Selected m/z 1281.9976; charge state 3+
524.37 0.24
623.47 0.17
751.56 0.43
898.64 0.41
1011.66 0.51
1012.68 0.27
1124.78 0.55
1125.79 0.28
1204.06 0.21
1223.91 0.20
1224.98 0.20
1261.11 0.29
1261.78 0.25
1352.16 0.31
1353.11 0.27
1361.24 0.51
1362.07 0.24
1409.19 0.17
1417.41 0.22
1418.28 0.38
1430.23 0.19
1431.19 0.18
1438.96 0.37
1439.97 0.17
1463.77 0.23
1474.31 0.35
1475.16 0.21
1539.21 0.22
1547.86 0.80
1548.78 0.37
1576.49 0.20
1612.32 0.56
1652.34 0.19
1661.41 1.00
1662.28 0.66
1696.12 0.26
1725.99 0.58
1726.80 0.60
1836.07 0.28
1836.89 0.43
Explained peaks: 524.37 -> y4, 623.47 -> y5, 751.56 -> y7, 898.64 -> y8, 1011.66 -> y9, 1124.78 -> y10, 1223.91 -> y11, 1438.96 -> y13, 1696.12 -> y15, 1463.77 -> y27^2, 1204.06 -> b23^2, 1417.41 -> b27^2, 1652.34 -> b32-H2O^2, 1012.68 -> y9+i, 1125.79 -> y10+i, 1224.98 -> y11+i, 1439.97 -> y13+i
Putative peptide: EGGLDYLGNPSLVHAQSILAIWASQVILM(ox)GAVEGYR
Confidence: highly likely
Molecular formula: C173H271N45O52S
Error: +1.2 ppm
Matched intensity: 35%
Bonds covered: 10 of 35
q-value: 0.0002

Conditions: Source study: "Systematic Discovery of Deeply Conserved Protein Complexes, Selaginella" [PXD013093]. Species of origin: Selaginella moellendorffii. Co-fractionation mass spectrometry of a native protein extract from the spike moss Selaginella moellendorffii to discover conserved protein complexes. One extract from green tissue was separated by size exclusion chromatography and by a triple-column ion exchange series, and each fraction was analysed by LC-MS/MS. Sample conditions: run type: fraction series; material: green tissue; extract: native protein extract, size exclusion chromatography; fraction: SEC fraction 05. The digesting enzyme was trypsin. Run on Orbitrap Fusion Lumos. Fragment tolerance: 0.5 m/z.